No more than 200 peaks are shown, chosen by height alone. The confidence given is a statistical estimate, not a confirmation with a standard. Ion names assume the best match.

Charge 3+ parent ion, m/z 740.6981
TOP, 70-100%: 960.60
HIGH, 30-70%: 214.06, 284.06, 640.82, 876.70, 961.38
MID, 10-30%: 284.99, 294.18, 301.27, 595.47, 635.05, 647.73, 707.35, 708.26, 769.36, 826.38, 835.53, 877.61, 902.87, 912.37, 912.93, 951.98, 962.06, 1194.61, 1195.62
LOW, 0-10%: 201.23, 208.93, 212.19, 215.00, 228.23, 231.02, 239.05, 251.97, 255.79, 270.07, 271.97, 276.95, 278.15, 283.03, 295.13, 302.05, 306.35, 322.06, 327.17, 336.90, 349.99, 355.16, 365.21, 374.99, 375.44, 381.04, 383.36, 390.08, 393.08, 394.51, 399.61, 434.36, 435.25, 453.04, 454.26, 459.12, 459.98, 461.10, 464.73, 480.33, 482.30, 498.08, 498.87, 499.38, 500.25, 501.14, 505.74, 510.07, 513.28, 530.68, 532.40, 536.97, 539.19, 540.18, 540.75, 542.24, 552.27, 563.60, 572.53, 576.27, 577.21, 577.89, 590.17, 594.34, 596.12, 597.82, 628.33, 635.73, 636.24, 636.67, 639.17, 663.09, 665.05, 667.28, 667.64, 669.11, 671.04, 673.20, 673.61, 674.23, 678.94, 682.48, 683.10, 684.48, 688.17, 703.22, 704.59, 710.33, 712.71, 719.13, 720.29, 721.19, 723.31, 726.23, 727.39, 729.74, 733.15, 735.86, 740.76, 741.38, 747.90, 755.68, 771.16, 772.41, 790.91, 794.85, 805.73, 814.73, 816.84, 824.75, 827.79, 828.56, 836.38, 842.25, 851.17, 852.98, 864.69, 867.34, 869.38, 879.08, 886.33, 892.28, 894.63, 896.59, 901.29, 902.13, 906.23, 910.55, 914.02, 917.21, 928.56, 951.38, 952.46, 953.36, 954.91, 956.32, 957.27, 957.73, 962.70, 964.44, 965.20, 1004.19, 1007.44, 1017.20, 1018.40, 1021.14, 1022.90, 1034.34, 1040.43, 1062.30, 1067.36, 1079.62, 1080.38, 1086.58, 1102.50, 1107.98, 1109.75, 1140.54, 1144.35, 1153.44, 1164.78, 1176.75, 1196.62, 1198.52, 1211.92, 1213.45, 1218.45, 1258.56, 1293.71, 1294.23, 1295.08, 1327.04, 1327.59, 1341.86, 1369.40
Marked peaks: y2 +FK 294.18; y4 +SV 480.33; y5 +N 594.34; y6 +I 707.35; y7 +K 835.53; y9 +DE 1079.62; y10 +D 1194.61; y11 +V 1293.71; y11 2+ 647.73; y13 2+ +DE 769.36; y14 2+ +L 826.38; y15 2+ +T 876.70; y16 2+ +A 912.37; y17 2+ +P 960.60; y17 3+ 640.82; b2 +WN 301.27; b2-NH3 284.06; y7 isotope 836.38; y10 isotope 1195.62
Sequences that fit:
1. WNPATLDEVDDEKINSVFK - very strong, 99%
Elemental formula: C99H150N24O34
Theoretical neutral mass: 2219.0746 Da
Explained intensity: 33%
Bond coverage: 13 of 18
Observed mass: 2219.072 Da
Residues the ladder does not order: W1-N2, D7-E8, D11-E12, S16-V17, F18-K19

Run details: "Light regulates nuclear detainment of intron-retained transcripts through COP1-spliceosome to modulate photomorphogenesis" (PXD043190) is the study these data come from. Source species: Arabidopsis thaliana. Sample details: genotype: DCS6 overexpression (YFP tag); treatment: immunoprecipitation bait DCS6 (YFP tag). Protease for the digest: trypsin. Recorded with HCD fragmentation (instrument: Orbitrap Fusion). MS2 resolution: low (0.5 m/z tolerance).